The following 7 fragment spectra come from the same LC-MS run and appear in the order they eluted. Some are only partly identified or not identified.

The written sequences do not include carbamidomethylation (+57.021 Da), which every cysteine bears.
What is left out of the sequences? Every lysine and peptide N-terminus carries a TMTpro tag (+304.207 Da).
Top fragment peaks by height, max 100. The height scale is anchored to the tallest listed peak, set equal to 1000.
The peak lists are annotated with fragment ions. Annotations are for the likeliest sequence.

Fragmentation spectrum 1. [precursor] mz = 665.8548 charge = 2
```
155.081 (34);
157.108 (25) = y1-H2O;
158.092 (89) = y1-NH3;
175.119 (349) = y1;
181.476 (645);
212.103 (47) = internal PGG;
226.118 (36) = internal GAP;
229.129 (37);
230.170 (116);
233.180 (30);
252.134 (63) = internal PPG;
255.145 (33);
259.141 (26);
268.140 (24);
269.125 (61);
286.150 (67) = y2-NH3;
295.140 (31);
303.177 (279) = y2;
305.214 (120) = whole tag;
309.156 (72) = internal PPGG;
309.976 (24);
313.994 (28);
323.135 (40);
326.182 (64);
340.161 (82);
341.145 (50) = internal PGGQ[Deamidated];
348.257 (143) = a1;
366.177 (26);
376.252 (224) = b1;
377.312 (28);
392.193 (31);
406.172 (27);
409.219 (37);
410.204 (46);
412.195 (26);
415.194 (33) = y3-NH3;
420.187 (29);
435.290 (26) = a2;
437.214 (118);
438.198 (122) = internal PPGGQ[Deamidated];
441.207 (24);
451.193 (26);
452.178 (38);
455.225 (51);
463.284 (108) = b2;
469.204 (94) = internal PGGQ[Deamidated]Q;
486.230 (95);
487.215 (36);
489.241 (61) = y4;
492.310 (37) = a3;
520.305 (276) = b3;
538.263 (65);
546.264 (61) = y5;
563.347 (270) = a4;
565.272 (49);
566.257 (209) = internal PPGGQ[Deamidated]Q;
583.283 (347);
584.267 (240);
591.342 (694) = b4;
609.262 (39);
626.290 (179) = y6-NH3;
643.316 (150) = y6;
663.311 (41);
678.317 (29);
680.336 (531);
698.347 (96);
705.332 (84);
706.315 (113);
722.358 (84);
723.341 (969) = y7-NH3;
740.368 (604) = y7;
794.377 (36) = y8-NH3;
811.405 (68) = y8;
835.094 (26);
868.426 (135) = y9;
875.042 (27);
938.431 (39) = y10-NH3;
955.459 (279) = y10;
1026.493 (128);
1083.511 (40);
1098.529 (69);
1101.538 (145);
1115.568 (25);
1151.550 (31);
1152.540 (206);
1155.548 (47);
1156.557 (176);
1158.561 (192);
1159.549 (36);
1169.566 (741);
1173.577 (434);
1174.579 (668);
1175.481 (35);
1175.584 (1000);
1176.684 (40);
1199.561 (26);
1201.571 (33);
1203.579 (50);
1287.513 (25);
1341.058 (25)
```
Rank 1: ASGAPPGGQ[Deamidated]QR
Confidence in the match: firm
Modifications: deamidation on Q9
Error: -0.8 ppm
Explained intensity: 43%
Measured neutral mass: 1329.695 Da

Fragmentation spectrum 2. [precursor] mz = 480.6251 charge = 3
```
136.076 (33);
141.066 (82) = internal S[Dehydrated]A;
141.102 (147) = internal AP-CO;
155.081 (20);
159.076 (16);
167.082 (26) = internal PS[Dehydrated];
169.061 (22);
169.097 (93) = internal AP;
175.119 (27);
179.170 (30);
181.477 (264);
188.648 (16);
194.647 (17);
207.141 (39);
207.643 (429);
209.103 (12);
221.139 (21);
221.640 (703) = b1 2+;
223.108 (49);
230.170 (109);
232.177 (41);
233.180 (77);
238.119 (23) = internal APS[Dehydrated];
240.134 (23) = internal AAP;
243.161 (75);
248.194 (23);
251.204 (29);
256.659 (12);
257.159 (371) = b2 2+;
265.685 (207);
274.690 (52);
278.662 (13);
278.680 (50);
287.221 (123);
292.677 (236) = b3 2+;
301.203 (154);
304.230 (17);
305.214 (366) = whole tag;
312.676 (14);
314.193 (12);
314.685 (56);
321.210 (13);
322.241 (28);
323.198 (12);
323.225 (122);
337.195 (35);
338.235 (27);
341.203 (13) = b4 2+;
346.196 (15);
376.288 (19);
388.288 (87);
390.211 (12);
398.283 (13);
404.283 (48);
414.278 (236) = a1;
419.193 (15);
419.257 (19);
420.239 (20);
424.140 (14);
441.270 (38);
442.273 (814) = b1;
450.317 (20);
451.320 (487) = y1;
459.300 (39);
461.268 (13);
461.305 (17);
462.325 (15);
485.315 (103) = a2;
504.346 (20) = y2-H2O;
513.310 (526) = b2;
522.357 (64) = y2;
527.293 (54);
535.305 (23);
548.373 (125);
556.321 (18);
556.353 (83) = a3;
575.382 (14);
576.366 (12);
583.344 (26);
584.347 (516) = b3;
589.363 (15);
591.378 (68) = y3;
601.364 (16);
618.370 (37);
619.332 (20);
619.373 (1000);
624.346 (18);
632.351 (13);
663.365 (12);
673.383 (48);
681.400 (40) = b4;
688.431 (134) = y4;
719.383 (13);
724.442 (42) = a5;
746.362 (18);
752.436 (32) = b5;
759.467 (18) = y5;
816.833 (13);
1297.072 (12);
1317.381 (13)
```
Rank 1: HAAPAPS[Dehydrated]AK
Confidence in the match: good
Modifications: dehydration on S7
Error: -0.5 ppm
Explained intensity: 56%
Protein's organism: Mus musculus
Measured neutral mass: 1438.853 Da

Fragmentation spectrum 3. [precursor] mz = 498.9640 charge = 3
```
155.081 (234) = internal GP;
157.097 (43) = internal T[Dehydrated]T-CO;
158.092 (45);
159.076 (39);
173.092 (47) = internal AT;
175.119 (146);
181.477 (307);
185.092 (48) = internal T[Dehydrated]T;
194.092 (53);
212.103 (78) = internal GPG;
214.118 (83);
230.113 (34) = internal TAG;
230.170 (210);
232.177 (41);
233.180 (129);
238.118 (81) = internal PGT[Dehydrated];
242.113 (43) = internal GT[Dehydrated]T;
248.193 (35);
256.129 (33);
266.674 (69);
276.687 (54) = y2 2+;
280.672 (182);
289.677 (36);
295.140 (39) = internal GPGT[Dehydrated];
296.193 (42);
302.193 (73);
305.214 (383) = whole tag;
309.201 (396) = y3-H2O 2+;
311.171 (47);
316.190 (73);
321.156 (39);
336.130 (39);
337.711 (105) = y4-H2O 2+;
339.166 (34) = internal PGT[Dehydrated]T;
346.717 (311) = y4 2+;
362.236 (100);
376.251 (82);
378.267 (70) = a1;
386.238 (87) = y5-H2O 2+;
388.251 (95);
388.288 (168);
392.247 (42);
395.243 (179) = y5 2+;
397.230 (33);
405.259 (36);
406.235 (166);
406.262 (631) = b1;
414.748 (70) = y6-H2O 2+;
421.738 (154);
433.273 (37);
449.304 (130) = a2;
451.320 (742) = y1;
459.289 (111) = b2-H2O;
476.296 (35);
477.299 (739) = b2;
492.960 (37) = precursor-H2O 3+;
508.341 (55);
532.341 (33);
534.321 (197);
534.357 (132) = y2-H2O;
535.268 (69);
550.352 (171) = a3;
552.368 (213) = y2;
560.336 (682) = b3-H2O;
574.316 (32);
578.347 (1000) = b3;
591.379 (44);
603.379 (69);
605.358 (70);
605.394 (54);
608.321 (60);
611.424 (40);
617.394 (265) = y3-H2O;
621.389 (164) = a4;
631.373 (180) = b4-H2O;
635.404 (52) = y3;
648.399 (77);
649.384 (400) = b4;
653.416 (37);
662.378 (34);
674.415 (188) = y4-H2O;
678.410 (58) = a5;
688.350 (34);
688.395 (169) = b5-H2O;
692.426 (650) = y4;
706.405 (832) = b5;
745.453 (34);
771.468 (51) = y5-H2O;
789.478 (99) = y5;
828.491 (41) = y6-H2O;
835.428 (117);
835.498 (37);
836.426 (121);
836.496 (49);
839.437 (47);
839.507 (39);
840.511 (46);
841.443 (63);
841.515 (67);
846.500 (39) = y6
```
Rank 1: TATAGPGT[Dehydrated]TK
Confidence in the match: fair
Alternatives: TATAGPGTT[Dehydrated]K, speculative
Measured neutral mass: 1493.870 Da

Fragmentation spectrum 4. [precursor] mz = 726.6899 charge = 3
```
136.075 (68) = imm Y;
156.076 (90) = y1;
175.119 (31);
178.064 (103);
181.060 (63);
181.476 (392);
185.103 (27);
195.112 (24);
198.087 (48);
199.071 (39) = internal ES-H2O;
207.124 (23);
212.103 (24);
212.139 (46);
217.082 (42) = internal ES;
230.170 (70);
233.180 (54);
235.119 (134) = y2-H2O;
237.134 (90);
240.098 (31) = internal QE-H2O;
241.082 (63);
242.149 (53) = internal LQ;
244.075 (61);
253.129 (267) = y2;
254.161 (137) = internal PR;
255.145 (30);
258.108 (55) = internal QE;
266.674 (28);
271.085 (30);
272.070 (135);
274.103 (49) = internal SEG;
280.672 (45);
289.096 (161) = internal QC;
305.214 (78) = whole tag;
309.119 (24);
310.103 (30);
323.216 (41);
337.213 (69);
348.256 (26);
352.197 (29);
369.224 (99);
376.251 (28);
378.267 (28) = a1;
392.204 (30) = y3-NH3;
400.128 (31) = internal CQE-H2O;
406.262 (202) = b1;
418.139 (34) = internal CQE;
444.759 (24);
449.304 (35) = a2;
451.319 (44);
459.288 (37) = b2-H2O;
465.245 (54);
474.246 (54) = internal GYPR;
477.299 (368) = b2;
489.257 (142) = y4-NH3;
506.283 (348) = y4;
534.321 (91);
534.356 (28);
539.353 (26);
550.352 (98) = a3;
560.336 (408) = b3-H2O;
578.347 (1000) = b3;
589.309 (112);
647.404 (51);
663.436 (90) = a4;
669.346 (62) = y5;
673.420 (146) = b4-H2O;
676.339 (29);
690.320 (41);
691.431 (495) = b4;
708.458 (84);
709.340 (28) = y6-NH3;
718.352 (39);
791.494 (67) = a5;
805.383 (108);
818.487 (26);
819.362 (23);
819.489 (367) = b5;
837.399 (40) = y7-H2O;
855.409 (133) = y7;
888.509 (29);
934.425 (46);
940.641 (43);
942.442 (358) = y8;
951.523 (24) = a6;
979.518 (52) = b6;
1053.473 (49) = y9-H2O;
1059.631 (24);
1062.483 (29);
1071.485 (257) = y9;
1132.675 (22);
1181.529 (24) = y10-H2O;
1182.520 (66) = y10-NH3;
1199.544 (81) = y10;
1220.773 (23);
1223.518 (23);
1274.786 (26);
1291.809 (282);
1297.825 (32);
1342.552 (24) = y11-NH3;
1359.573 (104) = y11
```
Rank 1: TATLQCQESEGYPRPH
Confidence in the match: firm
Modifications: only the fixed ones
Error: -0.8 ppm
Explained intensity: 68%
Protein's organism: Mus musculus
Measured neutral mass: 2177.048 Da

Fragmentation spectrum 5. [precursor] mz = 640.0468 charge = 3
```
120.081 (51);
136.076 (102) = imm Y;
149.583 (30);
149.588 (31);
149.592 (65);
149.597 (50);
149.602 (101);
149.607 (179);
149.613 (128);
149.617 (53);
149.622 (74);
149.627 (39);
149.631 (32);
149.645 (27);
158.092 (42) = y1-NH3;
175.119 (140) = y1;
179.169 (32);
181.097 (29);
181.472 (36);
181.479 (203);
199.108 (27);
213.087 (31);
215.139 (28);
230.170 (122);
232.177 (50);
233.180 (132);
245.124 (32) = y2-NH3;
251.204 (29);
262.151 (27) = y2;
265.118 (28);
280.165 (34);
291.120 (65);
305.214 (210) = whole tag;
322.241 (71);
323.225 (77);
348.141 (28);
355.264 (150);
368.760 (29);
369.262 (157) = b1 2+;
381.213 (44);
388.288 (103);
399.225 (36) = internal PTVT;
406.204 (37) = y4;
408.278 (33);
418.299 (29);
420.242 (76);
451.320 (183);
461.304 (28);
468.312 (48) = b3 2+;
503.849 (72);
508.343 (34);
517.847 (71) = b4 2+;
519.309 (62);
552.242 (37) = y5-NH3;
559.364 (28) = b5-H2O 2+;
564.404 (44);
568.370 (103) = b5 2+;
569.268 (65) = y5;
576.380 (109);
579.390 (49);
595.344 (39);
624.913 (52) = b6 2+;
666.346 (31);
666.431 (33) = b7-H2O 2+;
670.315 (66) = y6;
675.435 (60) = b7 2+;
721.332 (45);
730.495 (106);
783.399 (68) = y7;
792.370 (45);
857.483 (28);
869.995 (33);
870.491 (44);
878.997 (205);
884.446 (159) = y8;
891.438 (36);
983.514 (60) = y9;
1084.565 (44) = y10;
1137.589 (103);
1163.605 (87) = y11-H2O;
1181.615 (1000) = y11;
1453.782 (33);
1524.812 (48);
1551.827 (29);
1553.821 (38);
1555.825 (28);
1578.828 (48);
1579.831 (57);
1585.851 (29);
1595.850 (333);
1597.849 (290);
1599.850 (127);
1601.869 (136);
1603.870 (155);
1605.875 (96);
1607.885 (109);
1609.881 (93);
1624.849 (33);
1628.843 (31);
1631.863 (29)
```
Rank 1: KPTVTLTYGSSR
Confidence in the match: firm
Modifications: only the fixed ones
Error: +0.3 ppm
Explained intensity: 34%
Measured neutral mass: 1917.119 Da

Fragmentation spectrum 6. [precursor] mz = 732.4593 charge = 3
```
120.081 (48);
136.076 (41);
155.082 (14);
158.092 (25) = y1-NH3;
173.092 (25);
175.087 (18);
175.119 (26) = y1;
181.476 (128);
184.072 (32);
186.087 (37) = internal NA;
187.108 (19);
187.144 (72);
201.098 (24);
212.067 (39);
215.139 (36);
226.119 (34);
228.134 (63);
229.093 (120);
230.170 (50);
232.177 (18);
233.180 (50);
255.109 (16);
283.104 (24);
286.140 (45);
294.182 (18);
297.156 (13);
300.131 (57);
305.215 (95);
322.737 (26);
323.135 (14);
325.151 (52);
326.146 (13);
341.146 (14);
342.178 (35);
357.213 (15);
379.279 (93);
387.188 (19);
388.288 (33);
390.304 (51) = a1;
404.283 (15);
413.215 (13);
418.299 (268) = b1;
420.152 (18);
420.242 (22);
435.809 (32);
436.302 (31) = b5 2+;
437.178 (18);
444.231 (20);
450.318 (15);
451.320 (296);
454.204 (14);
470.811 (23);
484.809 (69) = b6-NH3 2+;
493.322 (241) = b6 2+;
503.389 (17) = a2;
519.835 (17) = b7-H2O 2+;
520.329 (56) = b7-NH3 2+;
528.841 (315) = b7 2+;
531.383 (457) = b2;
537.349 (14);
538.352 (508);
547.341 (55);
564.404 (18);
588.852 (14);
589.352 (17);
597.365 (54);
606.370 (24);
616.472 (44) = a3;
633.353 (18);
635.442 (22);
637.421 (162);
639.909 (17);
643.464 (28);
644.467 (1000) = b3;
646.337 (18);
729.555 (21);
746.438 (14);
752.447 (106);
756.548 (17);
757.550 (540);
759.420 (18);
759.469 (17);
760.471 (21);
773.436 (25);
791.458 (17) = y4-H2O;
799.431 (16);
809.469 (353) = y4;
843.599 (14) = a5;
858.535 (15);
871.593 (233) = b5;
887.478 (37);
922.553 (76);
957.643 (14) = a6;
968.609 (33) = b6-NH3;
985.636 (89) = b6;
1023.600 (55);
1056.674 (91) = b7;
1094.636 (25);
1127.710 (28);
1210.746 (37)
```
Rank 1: LILARNALQSDSKR at M+2
Confidence in the match: good
Modifications: only the fixed ones
Explained intensity: 47%
Protein's organism: Mus musculus
Measured neutral mass: 2194.356 Da (M+2 peak)

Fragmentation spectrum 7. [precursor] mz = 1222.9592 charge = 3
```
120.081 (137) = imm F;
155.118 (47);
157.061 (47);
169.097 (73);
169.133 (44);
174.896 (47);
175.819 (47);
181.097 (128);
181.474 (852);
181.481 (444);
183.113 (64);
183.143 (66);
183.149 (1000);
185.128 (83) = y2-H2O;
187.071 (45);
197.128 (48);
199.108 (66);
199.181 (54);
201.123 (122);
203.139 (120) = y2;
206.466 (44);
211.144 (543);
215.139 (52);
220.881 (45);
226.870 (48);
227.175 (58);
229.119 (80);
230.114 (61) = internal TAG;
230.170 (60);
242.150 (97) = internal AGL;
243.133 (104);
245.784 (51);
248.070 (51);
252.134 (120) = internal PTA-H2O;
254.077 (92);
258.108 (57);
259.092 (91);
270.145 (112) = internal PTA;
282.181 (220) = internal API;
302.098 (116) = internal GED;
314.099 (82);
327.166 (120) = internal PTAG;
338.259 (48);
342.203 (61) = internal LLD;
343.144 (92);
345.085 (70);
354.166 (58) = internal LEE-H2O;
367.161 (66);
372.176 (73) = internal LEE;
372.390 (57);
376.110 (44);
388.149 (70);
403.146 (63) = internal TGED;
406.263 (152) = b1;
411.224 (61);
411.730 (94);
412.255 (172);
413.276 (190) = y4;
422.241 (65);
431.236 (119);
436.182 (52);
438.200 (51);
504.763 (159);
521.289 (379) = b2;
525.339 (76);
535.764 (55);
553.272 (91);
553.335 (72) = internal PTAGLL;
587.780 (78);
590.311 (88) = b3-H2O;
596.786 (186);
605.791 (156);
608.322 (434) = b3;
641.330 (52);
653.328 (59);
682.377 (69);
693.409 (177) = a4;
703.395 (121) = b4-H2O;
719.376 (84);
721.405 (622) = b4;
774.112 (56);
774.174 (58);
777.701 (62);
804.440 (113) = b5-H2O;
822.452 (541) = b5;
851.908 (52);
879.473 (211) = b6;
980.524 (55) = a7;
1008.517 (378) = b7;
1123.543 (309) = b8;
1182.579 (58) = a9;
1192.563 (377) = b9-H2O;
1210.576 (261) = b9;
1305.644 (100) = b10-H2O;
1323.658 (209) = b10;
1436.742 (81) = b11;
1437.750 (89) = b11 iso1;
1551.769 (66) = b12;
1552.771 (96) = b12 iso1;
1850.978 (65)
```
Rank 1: TDSLTGEDSLLDCSLLSNPTAGLLEEFAPIAL
Confidence in the match: good
Modifications: only the fixed ones
Error: -0.0 ppm
Explained intensity: 48%
Protein's organism: Mus musculus
Measured neutral mass: 3665.856 Da

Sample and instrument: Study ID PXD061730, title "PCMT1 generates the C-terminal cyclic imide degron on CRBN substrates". Organisms in this study: Homo sapiens and Mus musculus. Recorded for this sample: run type: fraction series; material: hippocampus; tmt channels: wild type and Crbn knockout mice (4 each); fraction: 10. Digest: trypsin. Instrument and fragmentation method: Orbitrap Eclipse, HCD.